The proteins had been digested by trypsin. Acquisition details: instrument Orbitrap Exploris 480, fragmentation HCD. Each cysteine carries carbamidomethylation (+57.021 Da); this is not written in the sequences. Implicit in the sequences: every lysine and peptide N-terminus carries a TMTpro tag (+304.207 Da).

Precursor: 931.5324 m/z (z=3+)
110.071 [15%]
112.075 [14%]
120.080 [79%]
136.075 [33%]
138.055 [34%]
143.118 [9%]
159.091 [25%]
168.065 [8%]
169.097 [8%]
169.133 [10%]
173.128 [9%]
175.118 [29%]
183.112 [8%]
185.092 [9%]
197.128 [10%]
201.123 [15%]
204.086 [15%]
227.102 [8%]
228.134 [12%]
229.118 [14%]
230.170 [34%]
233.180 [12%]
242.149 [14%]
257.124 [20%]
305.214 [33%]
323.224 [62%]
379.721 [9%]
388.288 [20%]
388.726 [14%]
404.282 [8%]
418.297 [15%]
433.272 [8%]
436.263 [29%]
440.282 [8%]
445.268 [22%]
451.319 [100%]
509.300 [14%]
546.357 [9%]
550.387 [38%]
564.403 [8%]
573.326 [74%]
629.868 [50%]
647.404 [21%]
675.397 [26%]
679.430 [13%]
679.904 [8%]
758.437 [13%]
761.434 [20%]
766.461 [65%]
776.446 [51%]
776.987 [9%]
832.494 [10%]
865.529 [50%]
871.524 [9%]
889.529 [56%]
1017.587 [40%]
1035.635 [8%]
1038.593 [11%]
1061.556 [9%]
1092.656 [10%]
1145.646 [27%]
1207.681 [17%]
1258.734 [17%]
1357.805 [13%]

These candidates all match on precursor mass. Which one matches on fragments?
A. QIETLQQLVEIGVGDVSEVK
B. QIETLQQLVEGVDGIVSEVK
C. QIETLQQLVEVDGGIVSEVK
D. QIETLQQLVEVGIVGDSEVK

It's C: QIETLQQLVEVDGGIVSEVK. Matching the b and y ions to the spectrum gives 14 for A, 15 for B, 17 for C and 14 for D.

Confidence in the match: almost certain
Fragment matches: 451.319: y1, 550.387: y2, 679.430: y3, 766.461: y4, 865.529: y5, 1035.635: y7, 1092.656: y8, 1207.681: y9, 433.272: b1, 546.357: b2, 675.397: b3, 776.446: b4, 889.529: b5, 1017.587: b6, 1145.646: b7, 1258.734: b8, 1357.805: b9, 758.437: b4-H2O, 871.524: b5-H2O, 647.404: a3, 201.123: internal VE-CO, 228.134: internal GGI, 229.118: internal VE, 242.149: internal LQ, 257.124: internal QQ, 305.214: tag ion